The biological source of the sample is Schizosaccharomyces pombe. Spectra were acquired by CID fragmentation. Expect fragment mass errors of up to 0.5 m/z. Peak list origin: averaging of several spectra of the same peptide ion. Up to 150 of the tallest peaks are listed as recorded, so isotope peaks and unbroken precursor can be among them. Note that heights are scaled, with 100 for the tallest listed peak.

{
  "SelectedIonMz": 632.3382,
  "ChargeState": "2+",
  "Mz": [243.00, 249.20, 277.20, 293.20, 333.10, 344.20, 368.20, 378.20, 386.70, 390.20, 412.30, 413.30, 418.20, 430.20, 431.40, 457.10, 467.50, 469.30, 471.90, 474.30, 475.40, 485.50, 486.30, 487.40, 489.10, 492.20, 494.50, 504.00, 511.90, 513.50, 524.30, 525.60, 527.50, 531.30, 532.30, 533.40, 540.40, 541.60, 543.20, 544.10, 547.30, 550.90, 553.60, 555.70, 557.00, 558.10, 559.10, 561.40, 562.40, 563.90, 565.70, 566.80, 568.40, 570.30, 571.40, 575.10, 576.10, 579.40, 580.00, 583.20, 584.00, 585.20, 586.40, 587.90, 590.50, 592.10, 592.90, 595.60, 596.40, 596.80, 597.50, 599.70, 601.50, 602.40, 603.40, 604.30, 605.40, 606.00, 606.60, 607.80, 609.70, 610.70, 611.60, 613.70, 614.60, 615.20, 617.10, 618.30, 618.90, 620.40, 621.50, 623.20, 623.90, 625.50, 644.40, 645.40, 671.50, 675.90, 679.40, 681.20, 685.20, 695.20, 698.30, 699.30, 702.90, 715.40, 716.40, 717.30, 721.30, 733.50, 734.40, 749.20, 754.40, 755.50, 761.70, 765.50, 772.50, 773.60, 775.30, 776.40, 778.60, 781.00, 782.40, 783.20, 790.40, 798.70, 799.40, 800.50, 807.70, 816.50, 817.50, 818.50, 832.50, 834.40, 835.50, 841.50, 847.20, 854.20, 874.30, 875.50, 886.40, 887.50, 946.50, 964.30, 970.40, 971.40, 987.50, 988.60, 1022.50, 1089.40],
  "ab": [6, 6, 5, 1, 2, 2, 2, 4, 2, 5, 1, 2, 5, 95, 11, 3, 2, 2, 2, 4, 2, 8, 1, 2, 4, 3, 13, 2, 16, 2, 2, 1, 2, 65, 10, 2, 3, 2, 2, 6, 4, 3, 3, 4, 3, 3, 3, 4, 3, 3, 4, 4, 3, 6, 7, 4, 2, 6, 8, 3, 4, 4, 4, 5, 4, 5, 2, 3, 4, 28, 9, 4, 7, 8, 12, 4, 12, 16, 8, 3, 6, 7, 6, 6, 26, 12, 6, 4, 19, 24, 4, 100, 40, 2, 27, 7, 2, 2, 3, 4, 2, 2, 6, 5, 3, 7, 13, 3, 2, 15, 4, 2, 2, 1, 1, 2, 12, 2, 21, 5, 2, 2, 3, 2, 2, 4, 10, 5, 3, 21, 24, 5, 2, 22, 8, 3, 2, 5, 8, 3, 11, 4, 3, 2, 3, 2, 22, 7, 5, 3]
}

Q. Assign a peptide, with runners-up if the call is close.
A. YLTNQITPGTR
Confidence: very strong, 99%

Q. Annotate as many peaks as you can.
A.
prec-H2O^2	623.20
y(4)	430.20
y(5)	531.30
y(6)	644.40
b(7)-NH3	817.50
b(5)	620.40
b(7)	834.40
y(9)	987.50
b(7)-H2O	816.50
b(6)	733.50
b(6)-NH3	716.40
y(9)^2	494.50
b(5)-NH3	603.40
y(7)	772.50
y(4) 13C	431.40
y(8)	886.40
y(5) 13C	532.30
y(9)-H2O^2	485.50
b(7) 13C	835.50
b(5)-H2O	602.40
b(6)-H2O	715.40
y(6) 13C	645.40
a(2)	249.20
b(2)	277.20
b(7)-NH3 13C	818.50
b(6) 13C	734.40
b(5)-NH3 13C	604.30
b(5) 13C	621.50
b(3)	378.20
b(4)-H2O	474.30
y(8) 13C	887.50
b(6)-NH3 13C	717.30
b(4)	492.20
y(7) 13C	773.60

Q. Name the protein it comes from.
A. DNA replication licensing factor mcm5 (mcm5, P41389), residues 248 to 258.

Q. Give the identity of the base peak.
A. m/z 623.20 represents prec-H2O^2, namely the whole peptide after loss of water.

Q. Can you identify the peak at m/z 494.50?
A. That's y(9)^2 at m/z 494.50, in other words the last 9 residues (TNQITPGTR), charge 2+.

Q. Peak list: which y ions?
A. y4, y5, y6, y7, y8 and y9.